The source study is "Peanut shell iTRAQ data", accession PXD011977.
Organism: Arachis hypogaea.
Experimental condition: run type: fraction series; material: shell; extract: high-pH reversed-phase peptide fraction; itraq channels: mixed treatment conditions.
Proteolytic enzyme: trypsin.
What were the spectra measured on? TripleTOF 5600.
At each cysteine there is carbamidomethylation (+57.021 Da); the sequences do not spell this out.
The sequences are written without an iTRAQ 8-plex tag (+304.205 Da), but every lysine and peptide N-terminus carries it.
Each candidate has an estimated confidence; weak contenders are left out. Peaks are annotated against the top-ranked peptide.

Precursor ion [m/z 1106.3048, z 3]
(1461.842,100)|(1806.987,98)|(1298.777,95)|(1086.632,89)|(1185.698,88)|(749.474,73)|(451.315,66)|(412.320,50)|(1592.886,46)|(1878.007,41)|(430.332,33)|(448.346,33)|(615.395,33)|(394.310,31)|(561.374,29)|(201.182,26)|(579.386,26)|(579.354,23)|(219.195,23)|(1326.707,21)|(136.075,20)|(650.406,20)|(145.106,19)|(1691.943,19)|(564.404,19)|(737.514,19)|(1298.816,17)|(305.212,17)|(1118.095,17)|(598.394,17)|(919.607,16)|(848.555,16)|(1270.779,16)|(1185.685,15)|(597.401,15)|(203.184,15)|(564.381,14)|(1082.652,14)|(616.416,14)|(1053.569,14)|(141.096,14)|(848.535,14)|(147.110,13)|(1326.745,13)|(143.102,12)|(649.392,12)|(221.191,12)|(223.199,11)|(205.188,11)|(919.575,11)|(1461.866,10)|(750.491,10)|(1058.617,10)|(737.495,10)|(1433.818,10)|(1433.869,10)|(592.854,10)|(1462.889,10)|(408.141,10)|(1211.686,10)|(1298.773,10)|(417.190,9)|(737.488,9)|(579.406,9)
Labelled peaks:
m/z 451.315: y(1)
m/z 564.404: y(2)
m/z 749.474: y(4)
m/z 848.555: y(5)
m/z 919.575: y(6)
m/z 1082.652: y(7)
m/z 1211.686: y(8)
m/z 1326.707: y(9)
m/z 737.514: b(1)
m/z 1086.632: b(4)
m/z 1185.698: b(5)
m/z 1298.777: b(6)
m/z 1461.866: b(7)
m/z 1592.886: b(8)
m/z 1691.943: b(9)
m/z 1806.987: b(10)
m/z 1878.007: b(11)
m/z 1053.569: b(13)²⁺
m/z 1118.095: b(14)²⁺
m/z 136.075: imm. Y
m/z 305.212: cleaved tag
Putative peptide: KGYEVLYMVDAIDEYAVGQLK [99%]
Mods: only the fixed ones | Monoisotopic mass: 3315.8193 Da | Intensity explained: 50% | Residues the ladder does not order: G2-E4, G18-Q19